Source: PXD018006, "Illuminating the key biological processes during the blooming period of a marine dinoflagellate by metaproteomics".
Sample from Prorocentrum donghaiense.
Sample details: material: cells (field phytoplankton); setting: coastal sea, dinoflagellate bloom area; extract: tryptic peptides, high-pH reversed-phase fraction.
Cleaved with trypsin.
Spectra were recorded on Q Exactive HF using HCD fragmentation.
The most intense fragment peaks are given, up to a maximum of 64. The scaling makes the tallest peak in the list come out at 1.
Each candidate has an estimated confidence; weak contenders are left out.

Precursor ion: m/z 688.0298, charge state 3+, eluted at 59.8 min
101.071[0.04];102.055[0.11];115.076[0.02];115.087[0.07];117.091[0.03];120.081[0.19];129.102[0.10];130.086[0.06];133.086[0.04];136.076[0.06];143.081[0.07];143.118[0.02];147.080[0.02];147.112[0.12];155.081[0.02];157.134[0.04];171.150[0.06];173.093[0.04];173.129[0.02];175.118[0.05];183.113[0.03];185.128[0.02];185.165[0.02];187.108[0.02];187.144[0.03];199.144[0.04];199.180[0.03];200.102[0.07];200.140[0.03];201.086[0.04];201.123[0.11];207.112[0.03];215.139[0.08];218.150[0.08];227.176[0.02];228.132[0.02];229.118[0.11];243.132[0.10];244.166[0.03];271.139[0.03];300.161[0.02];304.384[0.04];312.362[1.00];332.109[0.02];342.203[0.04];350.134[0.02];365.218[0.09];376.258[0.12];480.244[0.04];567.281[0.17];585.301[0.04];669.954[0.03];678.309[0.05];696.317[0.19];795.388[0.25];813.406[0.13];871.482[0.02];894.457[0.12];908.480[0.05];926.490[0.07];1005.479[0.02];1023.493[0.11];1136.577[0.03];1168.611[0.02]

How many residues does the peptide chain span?
21 amino acid residues.

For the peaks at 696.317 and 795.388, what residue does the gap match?
Delta = 99.071; match: valine (V) (residue mass 99.068).

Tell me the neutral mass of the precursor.
In daltons, 2061.068, from (m/z − 1.00728) × 3.

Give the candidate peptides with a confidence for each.
AAGAGGSIIDILEVVESDFAK
Chance of being right: 99%

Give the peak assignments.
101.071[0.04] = ?;102.055[0.11] = imm(E);115.076[0.02] = ?;115.087[0.07] = a2;117.091[0.03] = ?;120.081[0.19] = imm(F);129.102[0.10] = y1-18;130.086[0.06] = y1-17;133.086[0.04] = ?;136.076[0.06] = ?;143.081[0.07] = b2;143.118[0.02] = ?;147.080[0.02] = ?;147.112[0.12] = y1;155.081[0.02] = ?;157.134[0.04] = ?;171.150[0.06] = int. VV-28;173.093[0.04] = ?;173.129[0.02] = ?;175.118[0.05] = ?;183.113[0.03] = y3^2;185.128[0.02] = ?;185.165[0.02] = ?;187.108[0.02] = ?;187.144[0.03] = ?;199.144[0.04] = int. VV;199.180[0.03] = int. II-28;200.102[0.07] = b3;200.140[0.03] = y2-18;201.086[0.04] = ?;201.123[0.11] = y2-17;207.112[0.03] = ?;215.139[0.08] = int. LE-28;218.150[0.08] = y2;227.176[0.02] = int. II;228.132[0.02] = ?;229.118[0.11] = int. ID;243.132[0.10] = int. LE;244.166[0.03] = ?;271.139[0.03] = b4;300.161[0.02] = ?;304.384[0.04] = ?;312.362[1.00] = ?;332.109[0.02] = int. ESD;342.203[0.04] = int. IID;350.134[0.02] = int. SDF;365.218[0.09] = y3;376.258[0.12] = ?;480.244[0.04] = y4;567.281[0.17] = y5;585.301[0.04] = b8;669.954[0.03] = ?;678.309[0.05] = y6-18;696.317[0.19] = y6;795.388[0.25] = y7;813.406[0.13] = b10;871.482[0.02] = ?;894.457[0.12] = y8;908.480[0.05] = b11-18;926.490[0.07] = b11;1005.479[0.02] = y9-18;1023.493[0.11] = y9;1136.577[0.03] = y10;1168.611[0.02] = b13

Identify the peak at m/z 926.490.
m/z 926.490 is labelled b11, which refers to the first 11 residues (AAGAGGSIIDI), charge 1+.

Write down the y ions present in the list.
y1, y2, y3, y4, y5, y6, y7, y8, y9 and y10.

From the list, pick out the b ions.
b2, b3, b4, b8, b10, b11 and b13.